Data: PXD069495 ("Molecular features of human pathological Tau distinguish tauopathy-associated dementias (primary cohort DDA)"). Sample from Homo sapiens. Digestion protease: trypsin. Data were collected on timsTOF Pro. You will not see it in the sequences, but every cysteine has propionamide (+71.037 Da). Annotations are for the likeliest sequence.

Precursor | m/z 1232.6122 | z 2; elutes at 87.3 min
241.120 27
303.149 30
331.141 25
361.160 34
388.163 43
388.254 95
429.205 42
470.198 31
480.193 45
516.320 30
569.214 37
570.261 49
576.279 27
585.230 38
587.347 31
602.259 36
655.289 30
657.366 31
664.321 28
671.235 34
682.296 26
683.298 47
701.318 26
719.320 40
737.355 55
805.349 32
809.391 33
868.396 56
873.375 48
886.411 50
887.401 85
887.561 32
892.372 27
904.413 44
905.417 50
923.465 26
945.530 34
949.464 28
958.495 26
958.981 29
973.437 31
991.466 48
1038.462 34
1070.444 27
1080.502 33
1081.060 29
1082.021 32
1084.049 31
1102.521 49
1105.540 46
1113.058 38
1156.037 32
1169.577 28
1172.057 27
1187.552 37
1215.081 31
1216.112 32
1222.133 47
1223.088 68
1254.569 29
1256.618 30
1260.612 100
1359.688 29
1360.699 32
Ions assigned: 1260.612 -> y12, 388.254 -> y4, 887.401 -> b10-NH3, 1223.088 -> precursor-H2O²⁺, 886.411 -> b10-H2O, 905.417 -> b10+i, 570.261 -> b7-NH3, 991.466 -> b11, 904.413 -> b10, 429.205 -> b5, 945.530 -> y9, 1082.021 -> y22²⁺, 1360.699 -> y13+i, 805.349 -> b9, 973.437 -> b11-H2O, 587.347 -> y6, 516.320 -> y5, 1256.618 -> b14-H2O, 1359.688 -> y13
Sequence: VSNGAGTMSVSLVADENPFAQGALK at M+1
Confidence: moderate
Precursor neutral mass: 2463.210 Da (M+1 peak)